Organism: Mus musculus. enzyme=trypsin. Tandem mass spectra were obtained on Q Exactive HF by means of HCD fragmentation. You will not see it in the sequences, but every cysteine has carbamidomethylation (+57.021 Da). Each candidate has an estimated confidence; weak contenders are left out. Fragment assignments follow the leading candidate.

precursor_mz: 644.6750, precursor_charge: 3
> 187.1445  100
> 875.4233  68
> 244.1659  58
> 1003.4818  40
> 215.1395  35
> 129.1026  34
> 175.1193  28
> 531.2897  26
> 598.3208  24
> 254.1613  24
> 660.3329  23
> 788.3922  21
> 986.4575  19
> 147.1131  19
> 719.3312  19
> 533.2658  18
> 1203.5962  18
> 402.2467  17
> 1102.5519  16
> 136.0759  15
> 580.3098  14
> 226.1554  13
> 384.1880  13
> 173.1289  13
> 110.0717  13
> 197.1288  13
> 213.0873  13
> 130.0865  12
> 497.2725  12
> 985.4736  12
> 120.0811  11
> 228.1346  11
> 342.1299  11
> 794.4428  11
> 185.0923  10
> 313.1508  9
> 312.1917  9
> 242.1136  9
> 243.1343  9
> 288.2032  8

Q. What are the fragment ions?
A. y1+ = 175.1193, y2+ = 288.2032, y3+ = 402.2467, y4+ = 531.2897, y5+ = 660.3329, y6+ = 788.3922, y7+ = 875.4233, y8+ = 1003.4818, y9+ = 1102.5519, y10+ = 1203.5962, b2+ = 215.1395, y8-H2O+ = 985.4736, y8-NH3+ = 986.4575, b2-H2O+ = 197.1288, b7-H2O+ = 598.3208, a2+ = 187.1445, internal VQ = 228.1346

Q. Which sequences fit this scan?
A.
#1 TLTGTAALTVQSQEENLR, 99%

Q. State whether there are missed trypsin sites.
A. None present.

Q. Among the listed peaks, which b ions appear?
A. b2.